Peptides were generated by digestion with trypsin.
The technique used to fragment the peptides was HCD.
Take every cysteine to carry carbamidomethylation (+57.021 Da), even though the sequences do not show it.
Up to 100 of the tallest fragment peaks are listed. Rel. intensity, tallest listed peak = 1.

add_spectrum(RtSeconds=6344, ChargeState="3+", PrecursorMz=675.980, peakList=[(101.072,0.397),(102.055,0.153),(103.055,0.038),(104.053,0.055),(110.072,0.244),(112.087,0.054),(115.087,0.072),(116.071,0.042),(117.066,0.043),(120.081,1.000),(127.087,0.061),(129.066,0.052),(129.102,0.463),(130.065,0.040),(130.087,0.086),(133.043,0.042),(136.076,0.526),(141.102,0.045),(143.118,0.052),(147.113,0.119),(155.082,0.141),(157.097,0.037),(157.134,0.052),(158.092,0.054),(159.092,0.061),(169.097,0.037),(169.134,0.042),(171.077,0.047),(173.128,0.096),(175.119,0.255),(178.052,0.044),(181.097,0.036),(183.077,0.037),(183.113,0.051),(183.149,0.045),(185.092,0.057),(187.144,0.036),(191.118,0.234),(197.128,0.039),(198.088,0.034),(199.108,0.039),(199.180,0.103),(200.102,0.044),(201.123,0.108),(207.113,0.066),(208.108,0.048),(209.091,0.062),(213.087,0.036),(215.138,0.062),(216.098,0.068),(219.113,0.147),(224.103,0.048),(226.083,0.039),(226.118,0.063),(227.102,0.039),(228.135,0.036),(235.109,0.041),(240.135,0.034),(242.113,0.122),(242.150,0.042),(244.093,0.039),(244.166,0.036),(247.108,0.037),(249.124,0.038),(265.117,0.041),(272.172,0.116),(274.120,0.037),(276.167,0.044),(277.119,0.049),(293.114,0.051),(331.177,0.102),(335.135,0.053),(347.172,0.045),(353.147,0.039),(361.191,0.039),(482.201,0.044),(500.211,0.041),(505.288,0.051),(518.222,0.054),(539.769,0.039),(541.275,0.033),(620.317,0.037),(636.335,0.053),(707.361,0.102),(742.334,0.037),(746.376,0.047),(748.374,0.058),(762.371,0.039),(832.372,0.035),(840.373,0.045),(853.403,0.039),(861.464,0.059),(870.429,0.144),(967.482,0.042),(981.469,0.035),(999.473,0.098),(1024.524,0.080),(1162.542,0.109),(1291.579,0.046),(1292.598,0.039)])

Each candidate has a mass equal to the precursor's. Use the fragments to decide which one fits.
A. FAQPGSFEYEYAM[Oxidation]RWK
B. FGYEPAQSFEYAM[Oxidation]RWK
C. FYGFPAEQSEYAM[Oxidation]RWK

A, that is, FAQPGSFEYEYAM[Oxidation]RWK. How many b and y ions match? 10 for A, 5 for B and 5 for C.

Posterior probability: 95%
Alternative assignments: FAQPGSFEYEYAMRW[Oxidation]K 5%
Fragment matches for the leading candidate: 147.113 y_1 +K | 636.335 y_4 +M[Oxidation]RW | 707.361 y_5 +A | 870.429 y_6 +Y | 999.473 y_7 +E | 1162.542 y_8 +Y | 1291.579 y_9 +E | 840.373 y_13++ | 219.113 b_2 +FA | 347.172 b_3 +Q | 129.102 y_1-H2O | 130.087 y_1-NH3 | 853.403 y_6-NH3 | 981.469 y_7-H2O | 191.118 a_2 | 224.103 internal PGS-H2O | 242.113 internal PGS | 518.222 internal PGSFE | 101.072 imm(Q) | 102.055 imm(E) | 104.053 imm(M) | 112.087 imm(R-NH3) | 120.081 imm(F) | 136.076 imm(Y) | 159.092 imm(W)